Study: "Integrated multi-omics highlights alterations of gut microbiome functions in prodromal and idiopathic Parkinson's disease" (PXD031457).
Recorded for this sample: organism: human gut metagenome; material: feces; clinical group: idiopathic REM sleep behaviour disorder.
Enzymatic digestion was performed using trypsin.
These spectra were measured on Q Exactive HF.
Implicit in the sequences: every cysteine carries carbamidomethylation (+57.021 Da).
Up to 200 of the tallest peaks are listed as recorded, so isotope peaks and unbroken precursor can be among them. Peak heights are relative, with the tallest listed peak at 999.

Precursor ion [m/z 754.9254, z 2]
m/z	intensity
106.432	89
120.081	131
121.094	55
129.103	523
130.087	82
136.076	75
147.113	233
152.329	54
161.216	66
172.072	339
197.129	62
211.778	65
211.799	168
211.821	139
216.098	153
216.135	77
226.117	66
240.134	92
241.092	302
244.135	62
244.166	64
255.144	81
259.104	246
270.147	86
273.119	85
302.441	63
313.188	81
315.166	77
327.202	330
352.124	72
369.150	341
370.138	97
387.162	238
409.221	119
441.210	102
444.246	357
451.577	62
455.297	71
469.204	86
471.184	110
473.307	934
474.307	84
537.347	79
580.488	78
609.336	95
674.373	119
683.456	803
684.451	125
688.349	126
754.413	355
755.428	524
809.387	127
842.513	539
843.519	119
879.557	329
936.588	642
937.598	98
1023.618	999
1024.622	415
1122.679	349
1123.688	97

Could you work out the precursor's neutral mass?
1507.836 Da, where the mass equals 2 times (m/z − 1.00728).

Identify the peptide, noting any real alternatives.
{"NGSQVSGPVPLPTKK": 0.99}

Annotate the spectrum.
y(10) (1023.618); y(4) (473.307); y(9) (936.588); y(1)-H2O (129.103); y(10) iso1 (1024.622); y(11) (1122.679); b(4)-H2O (369.150); b(2) (172.072); int PTK (327.202); y(8) (879.557); b(3)-H2O (241.092); b(3) (259.104); b(4) (387.162); y(1) (147.113); int SQ (216.098); b(9)-NH3 (809.387); y(9) iso1 (937.598); y(11) iso1 (1123.688); b(4)-NH3 (370.138); b(5)-NH3 (469.204); int GSQ (273.119); y(4) iso1 (474.307); y(1)-NH3 (130.087); int SQV (315.166); y(4)-H2O (455.297); int PV (197.129)

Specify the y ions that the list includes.
y1, y4, y8, y9, y10 and y11.

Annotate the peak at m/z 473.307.
The ion y(4) gives the peak at m/z 473.307; it corresponds to the last 4 residues (PTKK), charge 1+.

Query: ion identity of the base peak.
The ion y(10) gives the peak at m/z 1023.618; it corresponds to the last 10 residues (SGPVPLPTKK), charge 1+.